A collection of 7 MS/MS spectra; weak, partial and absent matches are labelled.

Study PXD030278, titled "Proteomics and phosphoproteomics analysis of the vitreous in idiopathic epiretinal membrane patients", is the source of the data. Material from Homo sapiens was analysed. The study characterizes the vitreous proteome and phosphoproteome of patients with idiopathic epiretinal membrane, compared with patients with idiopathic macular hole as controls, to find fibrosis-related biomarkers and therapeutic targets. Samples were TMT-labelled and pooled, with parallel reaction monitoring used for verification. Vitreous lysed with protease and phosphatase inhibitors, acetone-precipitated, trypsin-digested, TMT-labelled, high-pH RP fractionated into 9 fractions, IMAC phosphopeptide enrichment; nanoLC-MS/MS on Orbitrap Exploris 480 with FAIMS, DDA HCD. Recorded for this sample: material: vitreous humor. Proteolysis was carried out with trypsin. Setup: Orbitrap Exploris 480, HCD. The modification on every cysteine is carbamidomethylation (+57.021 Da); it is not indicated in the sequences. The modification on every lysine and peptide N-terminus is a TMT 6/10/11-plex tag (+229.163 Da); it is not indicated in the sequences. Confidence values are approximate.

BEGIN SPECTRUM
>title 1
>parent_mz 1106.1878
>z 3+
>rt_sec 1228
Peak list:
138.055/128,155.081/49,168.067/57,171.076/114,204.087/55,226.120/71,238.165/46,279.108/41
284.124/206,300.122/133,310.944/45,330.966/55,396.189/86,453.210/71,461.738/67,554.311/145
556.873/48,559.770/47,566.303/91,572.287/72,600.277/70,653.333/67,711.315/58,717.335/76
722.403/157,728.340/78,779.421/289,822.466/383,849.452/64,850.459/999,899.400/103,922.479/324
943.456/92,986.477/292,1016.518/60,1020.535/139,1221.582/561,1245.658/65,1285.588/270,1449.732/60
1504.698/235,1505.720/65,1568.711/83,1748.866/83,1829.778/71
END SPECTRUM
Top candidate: GPP[Oxidation]GPAGAP[Oxidation]GPQGFQGNPGEP[Oxidation]GEP[Oxidation]GVSGPM[Oxidation]GPR
Estimated confidence: 35%
Competing matches: anything else (confidence 65%)
Neutral mass: 3315.542 Da
Interpreted peaks:
155.08,int. GP
171.08,int. P[Oxidation]G
226.12,int. PQ
284.12,int. PGE
300.12,int. GEP[Oxidation]
396.19,int. P[Oxidation]GPQ
453.21,int. P[Oxidation]GPQG
554.31,b4
566.30,y6-CH4SO
600.28,int. P[Oxidation]GPQGF
717.34,y7
722.40,b6
779.42,b7
822.47,a8
850.46,b8
922.48,y10-CH4SO
986.48,y10
1020.54,b10
1221.58,y13-CH4SO
1245.66,b12
1285.59,y13
1449.73,b14
1504.70,y16-CH4SO
1568.71,y16
1748.87,b17

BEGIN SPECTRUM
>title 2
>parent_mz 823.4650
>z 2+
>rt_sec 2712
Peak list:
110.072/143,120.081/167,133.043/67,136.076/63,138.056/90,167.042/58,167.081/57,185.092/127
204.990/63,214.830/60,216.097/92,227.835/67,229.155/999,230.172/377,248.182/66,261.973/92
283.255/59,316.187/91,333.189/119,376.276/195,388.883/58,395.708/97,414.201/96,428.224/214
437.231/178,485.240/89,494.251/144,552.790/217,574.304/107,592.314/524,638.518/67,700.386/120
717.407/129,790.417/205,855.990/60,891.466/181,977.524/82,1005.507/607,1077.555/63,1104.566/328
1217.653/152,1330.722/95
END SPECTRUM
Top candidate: SSTSPTTNVLLSPL
Estimated confidence: 99%
Competing matches: none found
Matched intensity: 59% | Protein: Pigment epithelium-derived factor (SERPINF1, P36955) | Neutral mass: 1644.915 Da
Interpreted peaks:
167.08,int. SP-H2O
185.09,int. SP
216.10,int. TN
229.16,y2
230.17,intact tag
316.19,y3
414.20,int. PTTN
574.30,b4-H2O
592.31,b4
790.42,b6
891.47,b7
1005.51,b8
1104.57,b9
1217.65,b10
1330.72,b11

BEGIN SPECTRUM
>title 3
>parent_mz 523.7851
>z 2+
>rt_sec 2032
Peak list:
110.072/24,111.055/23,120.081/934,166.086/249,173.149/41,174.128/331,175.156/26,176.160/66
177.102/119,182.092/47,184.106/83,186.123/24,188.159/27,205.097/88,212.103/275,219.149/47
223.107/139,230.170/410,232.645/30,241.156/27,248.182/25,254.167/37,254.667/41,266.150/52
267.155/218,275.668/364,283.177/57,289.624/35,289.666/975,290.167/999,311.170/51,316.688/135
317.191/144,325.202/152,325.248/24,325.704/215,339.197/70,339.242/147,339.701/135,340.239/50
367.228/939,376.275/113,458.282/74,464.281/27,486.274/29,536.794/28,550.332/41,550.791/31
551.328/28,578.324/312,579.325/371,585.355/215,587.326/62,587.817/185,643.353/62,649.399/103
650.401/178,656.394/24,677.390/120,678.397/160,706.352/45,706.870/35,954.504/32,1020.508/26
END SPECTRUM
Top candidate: HPNVFGF
Estimated confidence: 98%
Competing matches: none found
Matched intensity: 34% | Protein: Histidine-rich glycoprotein (HRG, P04196) | Neutral mass: 1045.556 Da
Interpreted peaks:
110.07,immonium H
120.08,immonium F
166.09,y1
205.10,y2-H2O
223.11,y2
230.17,intact tag
311.17,int. PNV
339.20,b4++
367.23,b1
464.28,b2
550.33,a3
578.32,b3
649.40,a4
677.39,b4

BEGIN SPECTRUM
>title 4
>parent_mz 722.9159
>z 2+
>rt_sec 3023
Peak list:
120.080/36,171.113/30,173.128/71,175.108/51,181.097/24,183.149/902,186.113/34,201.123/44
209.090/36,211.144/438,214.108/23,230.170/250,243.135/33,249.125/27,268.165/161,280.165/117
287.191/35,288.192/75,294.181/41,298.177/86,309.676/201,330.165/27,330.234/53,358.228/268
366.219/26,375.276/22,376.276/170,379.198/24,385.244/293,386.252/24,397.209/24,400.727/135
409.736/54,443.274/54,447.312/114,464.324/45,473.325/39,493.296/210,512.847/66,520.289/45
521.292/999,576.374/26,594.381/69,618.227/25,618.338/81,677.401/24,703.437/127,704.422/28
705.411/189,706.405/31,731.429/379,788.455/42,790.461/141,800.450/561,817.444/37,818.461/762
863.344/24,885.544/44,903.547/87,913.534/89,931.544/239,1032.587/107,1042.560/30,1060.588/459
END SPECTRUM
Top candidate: GAYPLSIEPIGV
Estimated confidence: 99%
Competing matches: none found
Matched intensity: 80% | Protein: Ceruloplasmin (CP, P00450) | Neutral mass: 1443.817 Da
Interpreted peaks:
171.11,int. IG
173.13,int. LS-CO
175.11,y2
183.15,int. PL-CO
201.12,int. LS
211.14,int. PL
230.17,intact tag
243.14,int. IE
268.17,int. PIG
280.17,int. PLS-H2O
287.19,b1
288.19,y3
298.18,int. PLS
330.17,int. SIE
330.23,a2
358.23,b2
385.24,y4
397.21,int. EPIG
493.30,a3
521.29,b3
618.34,b4
703.44,a5
731.43,b5
790.46,a6
800.45,b6-H2O
818.46,b6
903.55,a7
913.53,b7-H2O
931.54,b7
1032.59,a8
1060.59,b8

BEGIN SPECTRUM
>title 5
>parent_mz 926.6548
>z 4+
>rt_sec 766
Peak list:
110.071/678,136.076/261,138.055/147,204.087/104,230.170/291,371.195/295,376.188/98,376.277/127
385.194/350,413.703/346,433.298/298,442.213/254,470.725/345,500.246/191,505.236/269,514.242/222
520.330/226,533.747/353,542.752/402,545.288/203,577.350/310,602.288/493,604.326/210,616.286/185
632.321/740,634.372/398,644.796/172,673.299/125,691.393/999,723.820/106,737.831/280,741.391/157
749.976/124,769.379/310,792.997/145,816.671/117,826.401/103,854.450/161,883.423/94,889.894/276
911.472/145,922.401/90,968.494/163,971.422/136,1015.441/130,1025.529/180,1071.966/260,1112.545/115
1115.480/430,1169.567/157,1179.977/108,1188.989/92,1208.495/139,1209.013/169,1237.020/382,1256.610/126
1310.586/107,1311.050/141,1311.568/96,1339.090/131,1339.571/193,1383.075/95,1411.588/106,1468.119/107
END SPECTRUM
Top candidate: GGSGGSHGGGSGFGGESGGSYGGGEEASGSGGGYGGGSGK with a sodium ion in place of a proton (+21.982 Da); the site is not settled
Estimated confidence: 90%
Competing matches: none found
Protein: Keratin, type I cytoskeletal 9 (KRT9, P35527) | Neutral mass: 3702.590 Da
Interpreted peaks:
110.07,immonium H
136.08,immonium Y
230.17,intact tag
376.19,b7-H2O++
376.28,y1
385.19,b7++
413.70,b8++
433.30,y2
442.21,b9++
470.73,b10++
505.24,b11-H2O++
514.24,b11++
520.33,y3
533.75,b12-H2O++
542.75,b12++
545.29,b5
577.35,y4
604.33,a6
616.29,b13++
632.32,b6
634.37,y5
644.80,b14++
673.30,b15++
691.39,y6
737.83,b16++
769.38,b7
826.40,b8
854.45,y7
883.42,b9
889.89,y19++
911.47,y8
922.40,prec-NH3++++
968.49,y9
971.42,y20++
1025.53,y10
1071.97,y23++
1112.55,y11
1115.48,y24++
1169.57,y12
1188.99,b26++
1208.50,y26++
1237.02,y27++
1256.61,y13
1468.12,y33++

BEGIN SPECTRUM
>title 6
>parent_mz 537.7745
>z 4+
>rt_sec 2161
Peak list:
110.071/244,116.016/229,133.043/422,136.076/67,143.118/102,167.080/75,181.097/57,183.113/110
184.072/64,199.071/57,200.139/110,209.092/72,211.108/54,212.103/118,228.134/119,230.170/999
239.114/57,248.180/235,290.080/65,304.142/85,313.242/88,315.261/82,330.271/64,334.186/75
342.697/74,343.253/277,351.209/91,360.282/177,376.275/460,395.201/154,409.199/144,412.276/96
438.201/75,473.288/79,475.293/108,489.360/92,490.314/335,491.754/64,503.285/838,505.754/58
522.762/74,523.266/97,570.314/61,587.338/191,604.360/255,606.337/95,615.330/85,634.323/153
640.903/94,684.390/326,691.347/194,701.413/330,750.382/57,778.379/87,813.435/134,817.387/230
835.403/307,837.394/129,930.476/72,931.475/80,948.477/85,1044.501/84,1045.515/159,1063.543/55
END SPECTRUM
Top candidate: unassigned
Neutral mass: 2147.069 Da

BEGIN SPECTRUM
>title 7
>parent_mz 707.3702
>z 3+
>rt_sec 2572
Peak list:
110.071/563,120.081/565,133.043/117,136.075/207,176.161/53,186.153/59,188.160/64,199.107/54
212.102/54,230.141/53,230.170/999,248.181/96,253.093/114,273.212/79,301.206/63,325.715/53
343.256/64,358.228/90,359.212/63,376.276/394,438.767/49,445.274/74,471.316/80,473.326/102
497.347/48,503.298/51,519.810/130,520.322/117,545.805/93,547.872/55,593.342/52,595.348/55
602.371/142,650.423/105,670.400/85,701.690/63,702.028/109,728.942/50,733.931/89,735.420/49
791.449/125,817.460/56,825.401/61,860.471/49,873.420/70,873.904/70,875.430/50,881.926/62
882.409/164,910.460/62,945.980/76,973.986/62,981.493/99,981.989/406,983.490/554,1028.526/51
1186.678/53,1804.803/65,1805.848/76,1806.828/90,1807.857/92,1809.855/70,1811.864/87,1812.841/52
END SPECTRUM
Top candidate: no reliable match
Neutral mass: 2119.089 Da